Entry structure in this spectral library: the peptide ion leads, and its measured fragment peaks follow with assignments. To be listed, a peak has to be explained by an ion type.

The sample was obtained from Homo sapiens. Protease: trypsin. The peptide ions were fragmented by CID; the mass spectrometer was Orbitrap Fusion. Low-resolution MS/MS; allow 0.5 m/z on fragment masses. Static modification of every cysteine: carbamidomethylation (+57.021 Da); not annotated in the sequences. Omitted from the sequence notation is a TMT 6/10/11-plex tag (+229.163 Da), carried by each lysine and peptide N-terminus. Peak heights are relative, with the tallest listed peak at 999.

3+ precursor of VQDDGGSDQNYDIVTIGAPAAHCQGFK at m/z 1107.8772
503.26 115 y6++
572.25 128 b3+
580.38 114 y3+
687.19 557 b4+
688.26 242 b4+ M+1
744.07 164 b5+
794.27 230 y13++
818.83 147 b13++
868.23 256 y5+
994.81 121 b17-H2O++
1003.18 346 b8+
1005.29 349 y6+
1076.12 228 y7+
1077.22 191 y7+ M+1
1131.20 216 b9+
1244.33 839 y9+
1245.28 999 b10+
1246.26 604 b10+ M+1
1318.45 192 y23++
1372.52 558 y11+
1375.90 201 y24++
1485.76 118 y12+
1523.64 249 b12+
1524.61 277 b12+ M+1
Certainty: 99%